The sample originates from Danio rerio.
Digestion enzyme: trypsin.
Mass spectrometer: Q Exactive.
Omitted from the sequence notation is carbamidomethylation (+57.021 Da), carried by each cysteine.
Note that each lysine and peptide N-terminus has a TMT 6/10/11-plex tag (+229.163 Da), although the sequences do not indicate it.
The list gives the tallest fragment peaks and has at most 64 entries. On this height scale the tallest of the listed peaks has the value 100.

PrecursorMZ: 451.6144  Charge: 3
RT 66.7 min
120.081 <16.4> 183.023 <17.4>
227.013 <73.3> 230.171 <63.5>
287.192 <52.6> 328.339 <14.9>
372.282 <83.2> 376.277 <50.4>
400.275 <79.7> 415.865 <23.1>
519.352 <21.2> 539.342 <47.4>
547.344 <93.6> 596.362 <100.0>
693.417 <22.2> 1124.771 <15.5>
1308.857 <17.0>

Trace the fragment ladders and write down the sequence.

Precursor neutral mass is 1351.821 Da (m/z 451.6144, charge state 3+).

y ions, from the C-terminus, starting at water plus a proton (19.018):
y1 376.277: +357.259 = K(+229.16)
y2 539.342: +163.065 = Y
y3 596.362: +57.020 = G
y4 693.417: +97.055 = P
From the last y ion to the whole peptide (MH+): 659.41 = unidentified residues

b ions read from the N-terminal end; the starting point is a proton (1.007):
b1 287.192: +286.185 = G with the terminal +229.16
b2 400.275: +113.083 = L/I
b3 547.344: +147.069 = F

Given the precursor mass, the b ion at 547.344 and the y ion at 693.417 break bonds that are 113.07 apart: L/I

The matched peptide reads GLFLPGYK and has a calculated mass of 1351.827 Da. These steps cannot tell L from I.

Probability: 0.99
Identified fragments: 120.081 -> imm F; 230.171 -> cleaved tag; 287.192 -> b1+; 372.282 -> a2+; 376.277 -> y1+; 400.275 -> b2+; 519.352 -> a3+; 539.342 -> y2+; 547.344 -> b3+; 596.362 -> y3+; 693.417 -> y4+